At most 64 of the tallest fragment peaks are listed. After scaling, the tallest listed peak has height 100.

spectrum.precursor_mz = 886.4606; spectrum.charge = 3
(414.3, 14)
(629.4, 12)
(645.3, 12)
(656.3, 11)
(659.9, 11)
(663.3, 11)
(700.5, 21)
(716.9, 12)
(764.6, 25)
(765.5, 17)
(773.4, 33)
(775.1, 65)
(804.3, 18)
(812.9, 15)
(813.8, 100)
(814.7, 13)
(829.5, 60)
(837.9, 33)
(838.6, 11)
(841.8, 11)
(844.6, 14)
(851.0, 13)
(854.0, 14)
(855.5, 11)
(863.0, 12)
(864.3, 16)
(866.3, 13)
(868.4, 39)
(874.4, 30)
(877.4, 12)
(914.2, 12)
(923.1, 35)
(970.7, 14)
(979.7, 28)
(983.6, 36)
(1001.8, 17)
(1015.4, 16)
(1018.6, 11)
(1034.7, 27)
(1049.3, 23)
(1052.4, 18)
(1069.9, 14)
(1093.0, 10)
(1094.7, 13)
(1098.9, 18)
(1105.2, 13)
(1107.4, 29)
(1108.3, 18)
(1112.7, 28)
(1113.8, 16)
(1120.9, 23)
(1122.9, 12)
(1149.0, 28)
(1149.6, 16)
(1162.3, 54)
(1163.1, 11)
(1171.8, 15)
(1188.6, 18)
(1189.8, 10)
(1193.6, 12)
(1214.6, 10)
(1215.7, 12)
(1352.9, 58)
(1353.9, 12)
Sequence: FGGGVHTPELHADNLEGILAQSPGLK [90%]
Modified residues: none | Calculated mass: 2656.3609 Da | Precursor error: -0.4 ppm | Bond coverage: 11 of 25 | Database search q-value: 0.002 | Neutral mass: 2656.360 Da | Cleavage: one end was not made by the enzyme
Peak identities:
414.3 y_4
629.4 y_6
656.3 b_7
659.9 b_13^2+
700.5 y_7
716.9 b_14^2+
764.6 b_15-H2O^2+
773.4 b_15^2+
813.8 y_8
814.7 y_8 13C
914.2 b_18-H2O^2+
923.1 b_18^2+
970.7 b_19-H2O^2+
979.7 b_19^2+
983.6 y_10
1001.8 y_19^2+
1015.4 b_20^2+
1052.4 y_20^2+
1094.7 y_11-H2O
1112.7 y_11
1113.8 y_11 13C
1120.9 y_21^2+
1122.9 b_22^2+
1162.3 b_23-H2O^2+

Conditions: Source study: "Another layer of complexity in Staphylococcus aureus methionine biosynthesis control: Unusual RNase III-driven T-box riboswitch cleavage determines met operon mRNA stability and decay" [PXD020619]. The sample comes from Staphylococcus aureus subsp. aureus str. Newman. Sample details: strain: Newman; material: cells; medium: chemically defined medium without methionine; treatment: methionine addition after methionine deprivation; dose: 10 mM methionine; time: 240 min after methionine addition; method: Orbitrap Elite, label-free. Enzyme: trypsin. Fragmented using CID. Expect fragment mass errors of up to 0.5 m/z.